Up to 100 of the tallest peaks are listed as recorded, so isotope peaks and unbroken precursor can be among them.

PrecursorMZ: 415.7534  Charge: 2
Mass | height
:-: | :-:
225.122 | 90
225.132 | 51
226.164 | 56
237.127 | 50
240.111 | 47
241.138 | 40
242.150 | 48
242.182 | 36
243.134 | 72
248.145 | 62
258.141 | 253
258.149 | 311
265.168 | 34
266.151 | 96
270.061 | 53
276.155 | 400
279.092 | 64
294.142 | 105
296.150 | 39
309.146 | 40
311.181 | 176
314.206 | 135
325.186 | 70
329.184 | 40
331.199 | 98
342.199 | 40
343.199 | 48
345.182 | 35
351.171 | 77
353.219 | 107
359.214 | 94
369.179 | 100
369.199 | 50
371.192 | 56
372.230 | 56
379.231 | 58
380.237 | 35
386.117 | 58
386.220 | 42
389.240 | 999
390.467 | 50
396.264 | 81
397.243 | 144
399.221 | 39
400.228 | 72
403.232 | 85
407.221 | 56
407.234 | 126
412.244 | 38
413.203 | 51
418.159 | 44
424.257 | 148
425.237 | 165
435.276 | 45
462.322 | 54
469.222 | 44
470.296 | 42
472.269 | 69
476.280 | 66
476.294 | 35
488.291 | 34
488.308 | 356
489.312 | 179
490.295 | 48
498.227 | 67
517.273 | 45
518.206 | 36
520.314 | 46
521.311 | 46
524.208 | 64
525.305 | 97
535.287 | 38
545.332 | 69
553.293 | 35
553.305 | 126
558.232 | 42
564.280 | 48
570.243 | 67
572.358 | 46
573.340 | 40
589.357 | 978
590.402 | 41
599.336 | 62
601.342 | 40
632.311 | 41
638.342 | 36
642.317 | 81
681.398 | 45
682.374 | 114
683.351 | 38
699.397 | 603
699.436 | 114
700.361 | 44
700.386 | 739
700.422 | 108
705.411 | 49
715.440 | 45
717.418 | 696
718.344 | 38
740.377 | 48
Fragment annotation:
225.122	b2-NH3
242.150	b2
243.134	int. IE
258.141	y2-H2O
276.155	y2
314.206	int. TVI
325.186	b3-H2O
329.184	int. QTV
343.199	b3
359.214	y6++
389.240	y3
407.234	precursor-NH3++
424.257	b4-H2O
425.237	b4-NH3
470.296	y4-H2O
488.308	y4
489.312	y4 isotope
589.357	y5
699.397	y6-H2O
700.386	y6-NH3
717.418	y6
Best candidate: LQTVIEK (99%)
Precursor mass error: +1.6 ppm | Cleavages seen: 5 of 6 | Protein: ATP-dependent protease ATPase subunit HslU (hslU, Q57AH9) | Taxon: Brucella abortus | Order not fixed by the main ion series: E6-K7

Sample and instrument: The sample material stems from Brucella abortus. Sample conditions: material: cell lysate; extract: Strep-tag affinity pull-down of MpcA (MagStrep XT beads). Proteolysis was carried out with trypsin. Which instrument? timsTOF Pro.